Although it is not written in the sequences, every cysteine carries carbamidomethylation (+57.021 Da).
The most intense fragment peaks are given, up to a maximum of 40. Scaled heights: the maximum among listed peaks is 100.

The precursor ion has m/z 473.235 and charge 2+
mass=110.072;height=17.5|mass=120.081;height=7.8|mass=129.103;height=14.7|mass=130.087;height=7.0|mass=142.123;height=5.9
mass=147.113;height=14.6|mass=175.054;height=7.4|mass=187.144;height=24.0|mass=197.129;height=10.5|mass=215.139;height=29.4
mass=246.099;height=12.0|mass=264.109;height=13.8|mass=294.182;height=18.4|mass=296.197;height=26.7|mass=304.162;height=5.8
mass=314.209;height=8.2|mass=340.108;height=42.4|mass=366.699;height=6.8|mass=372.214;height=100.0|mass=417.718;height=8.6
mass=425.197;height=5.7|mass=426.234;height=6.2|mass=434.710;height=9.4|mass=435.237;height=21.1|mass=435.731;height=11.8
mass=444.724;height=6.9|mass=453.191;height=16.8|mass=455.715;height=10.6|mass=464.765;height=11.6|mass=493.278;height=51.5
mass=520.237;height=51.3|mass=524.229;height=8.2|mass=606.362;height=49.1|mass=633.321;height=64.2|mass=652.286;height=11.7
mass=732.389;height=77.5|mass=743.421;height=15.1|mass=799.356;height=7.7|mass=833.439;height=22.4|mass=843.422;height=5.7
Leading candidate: [Acetyl]-CHIAQFK
Match confidence: near certain
Modifications: acetylation on the N-terminus; Formula: C42H64N12O11S; Intensity explained: 47%; Precursor neutral mass: 944.455 Da; Order not fixed by the main ion series: none
Assigned peaks: 147.11 y1; 294.18 y2; 493.28 y4; 606.36 y5; 743.42 y6; 372.21 y6++; 340.11 b2; 453.19 b3; 524.23 b4; 652.29 b5; 799.36 b6; 129.10 y1-H2O; 130.09 y1-NH3; 175.05 a1; 425.20 a3; 110.07 H immonium; 120.08 F immonium

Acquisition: This one is from Homo sapiens. Fragmentation by HCD.